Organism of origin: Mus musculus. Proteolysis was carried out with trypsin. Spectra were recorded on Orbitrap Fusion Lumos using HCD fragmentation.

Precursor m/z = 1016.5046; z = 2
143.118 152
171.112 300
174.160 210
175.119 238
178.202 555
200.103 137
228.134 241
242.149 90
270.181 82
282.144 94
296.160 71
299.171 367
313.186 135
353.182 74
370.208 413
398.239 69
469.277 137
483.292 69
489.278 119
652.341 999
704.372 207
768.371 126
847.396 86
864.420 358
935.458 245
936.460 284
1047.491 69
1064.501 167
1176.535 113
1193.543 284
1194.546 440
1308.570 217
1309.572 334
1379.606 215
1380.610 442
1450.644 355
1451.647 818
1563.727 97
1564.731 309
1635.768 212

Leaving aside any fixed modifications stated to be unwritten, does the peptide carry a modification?
No, there is none to report.

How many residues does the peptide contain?
A total of 20 residues.

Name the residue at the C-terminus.
The residue is arginine (R).

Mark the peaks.
mz,ion
143.118,a2
171.112,b2
175.119,y1
200.103,internal QA
228.134,internal VQ
270.181,b3
299.171,internal AVQ
313.186,internal QAI
370.208,internal AVQA
398.239,b4
469.277,b5
489.278,y5
652.341,y6
847.396,y8-17
864.420,y8
935.458,y9
936.460,y9 isotope
1064.501,y10
1193.543,y11
1308.570,y12
1309.572,y12 isotope
1379.606,y13
1450.644,y14
1563.727,y15

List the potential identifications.
#1 VAVQAIAADEEAPDYGSGIR: confident

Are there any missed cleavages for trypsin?
None present.

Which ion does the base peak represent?
The signal at m/z 652.341 is annotated y6: the last 6 residues (YGSGIR), charge 1+.

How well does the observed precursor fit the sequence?
The computed m/z is 1016.5027; the error is therefore +1.8 ppm.